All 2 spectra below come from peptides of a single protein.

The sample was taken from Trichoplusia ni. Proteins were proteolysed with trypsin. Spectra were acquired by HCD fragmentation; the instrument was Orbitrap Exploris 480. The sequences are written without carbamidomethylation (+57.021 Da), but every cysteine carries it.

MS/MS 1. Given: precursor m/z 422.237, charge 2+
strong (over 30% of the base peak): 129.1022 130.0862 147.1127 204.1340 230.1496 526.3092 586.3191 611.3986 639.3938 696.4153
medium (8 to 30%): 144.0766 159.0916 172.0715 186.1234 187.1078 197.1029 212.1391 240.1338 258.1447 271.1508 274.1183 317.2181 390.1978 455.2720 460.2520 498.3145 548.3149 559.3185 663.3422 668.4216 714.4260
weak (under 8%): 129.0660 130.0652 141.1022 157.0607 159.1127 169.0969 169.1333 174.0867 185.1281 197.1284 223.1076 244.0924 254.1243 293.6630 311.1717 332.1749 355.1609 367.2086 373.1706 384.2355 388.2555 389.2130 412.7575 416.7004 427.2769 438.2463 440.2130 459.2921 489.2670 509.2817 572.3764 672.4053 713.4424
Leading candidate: [Carbamyl]-QIVANQK 0.85
Annotation:
129.1022 y(1)-H2O
147.1127 y(1)
130.0862 y(1)-NH3
172.0715 b(1)
460.2520 y(4)
144.0766 a(1)
559.3185 y(5)
258.1447 y(2)-NH3
672.4053 y(6)
389.2130 y(3)

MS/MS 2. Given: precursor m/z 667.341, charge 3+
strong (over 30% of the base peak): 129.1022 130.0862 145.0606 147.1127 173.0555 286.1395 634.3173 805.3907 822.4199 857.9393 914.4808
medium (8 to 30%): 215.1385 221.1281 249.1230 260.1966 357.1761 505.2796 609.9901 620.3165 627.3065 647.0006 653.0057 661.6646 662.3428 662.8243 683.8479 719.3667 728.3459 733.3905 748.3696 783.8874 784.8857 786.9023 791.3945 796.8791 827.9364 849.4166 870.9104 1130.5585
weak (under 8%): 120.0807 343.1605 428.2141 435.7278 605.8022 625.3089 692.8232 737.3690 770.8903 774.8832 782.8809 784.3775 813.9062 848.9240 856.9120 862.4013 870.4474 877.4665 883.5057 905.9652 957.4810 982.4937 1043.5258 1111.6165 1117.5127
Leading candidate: [Carbamyl]-ELAAVRTVCSHVENMIK 0.90
Annotation:
173.0555 b(1)
805.3907 b(14)++
857.9393 y(15)++
147.1127 y(1)
822.4199 y(14)++
634.3173 y(5)
914.4808 y(16)++
286.1395 b(2)
129.1022 y(1)-H2O
130.0862 y(1)-NH3
145.0606 a(1)
870.9104 b(15)++
748.3696 b(13)++
733.3905 y(6)
357.1761 b(3)
683.8479 b(12)++
609.9901 y(16)+++
260.1966 y(2)
1130.5585 b(10)
786.9023 y(13)++
796.8791 b(14)-NH3++
661.6646 precursor-NH3+++
505.2796 y(4)
435.7278 y(7)++
625.3089 b(11)-H2O++
1117.5127 y(9)
883.5057 b(8)
870.4474 y(7)
905.9652 y(16)-NH3++
1043.5258 b(9)
957.4810 y(8)
428.2141 b(4)
343.1605 VEN internal
813.9062 y(14)-NH3++
737.3690 y(12)++
862.4013 b(15)-NH3++

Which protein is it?
Large ribosomal subunit protein uL6 (LOC113497792, A0A7E5VYY3).

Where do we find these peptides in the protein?
QIVANQK (3-9), ELAAVRTVCSHVENMIK (64-80).

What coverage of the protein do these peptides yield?
Residues covered: 24; residues in the protein: 190; coverage: 13%.